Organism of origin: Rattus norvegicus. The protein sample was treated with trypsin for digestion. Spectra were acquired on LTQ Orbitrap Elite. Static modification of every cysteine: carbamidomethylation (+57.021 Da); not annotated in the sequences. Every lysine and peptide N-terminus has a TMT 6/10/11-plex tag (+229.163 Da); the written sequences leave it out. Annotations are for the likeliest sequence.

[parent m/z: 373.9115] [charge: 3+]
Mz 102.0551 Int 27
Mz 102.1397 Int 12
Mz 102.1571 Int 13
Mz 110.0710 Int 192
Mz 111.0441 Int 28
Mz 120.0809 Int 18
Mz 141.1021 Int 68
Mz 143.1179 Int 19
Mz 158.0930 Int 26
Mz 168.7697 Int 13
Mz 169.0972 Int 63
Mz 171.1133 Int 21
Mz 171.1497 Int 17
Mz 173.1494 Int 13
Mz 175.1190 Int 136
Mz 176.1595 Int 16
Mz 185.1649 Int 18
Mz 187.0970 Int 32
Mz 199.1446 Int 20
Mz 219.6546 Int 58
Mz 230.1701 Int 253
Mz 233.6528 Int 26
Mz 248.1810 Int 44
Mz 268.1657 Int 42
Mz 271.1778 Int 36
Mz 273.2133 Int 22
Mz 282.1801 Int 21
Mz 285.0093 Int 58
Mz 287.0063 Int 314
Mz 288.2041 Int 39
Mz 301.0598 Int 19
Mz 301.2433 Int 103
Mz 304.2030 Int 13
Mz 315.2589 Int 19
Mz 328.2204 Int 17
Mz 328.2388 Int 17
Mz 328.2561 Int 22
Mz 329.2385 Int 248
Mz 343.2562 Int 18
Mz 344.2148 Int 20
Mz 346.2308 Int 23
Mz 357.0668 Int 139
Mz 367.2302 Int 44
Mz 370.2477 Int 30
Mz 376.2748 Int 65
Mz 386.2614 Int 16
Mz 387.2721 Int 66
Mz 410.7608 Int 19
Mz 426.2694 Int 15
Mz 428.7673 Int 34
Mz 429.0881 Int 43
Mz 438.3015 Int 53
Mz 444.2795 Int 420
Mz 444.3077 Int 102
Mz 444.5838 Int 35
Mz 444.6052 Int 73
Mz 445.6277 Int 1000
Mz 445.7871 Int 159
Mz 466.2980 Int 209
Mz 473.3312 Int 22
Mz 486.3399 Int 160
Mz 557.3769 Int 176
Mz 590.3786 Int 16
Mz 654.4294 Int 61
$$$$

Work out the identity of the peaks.
y1 +R = 175.1190, y2 +I = 288.2041, y3 +V = 387.2721, y4 +V = 486.3399, y5 +A = 557.3769, y6 +P = 654.4294, b1 +V = 329.2385, b2 +H = 466.2980, b2²⁺ = 233.6528, b3²⁺ +P = 282.1801, b5²⁺ +AV = 367.2302, y1-NH3 = 158.0930, y2-NH3 = 271.1778, y3-NH3 = 370.2477, a1 = 301.2433, a2 = 438.3015, PAV internal = 268.1657, imm(H) = 110.0710, tag ion = 230.1701

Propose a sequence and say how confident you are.
VHPAVVIR, probability 0.99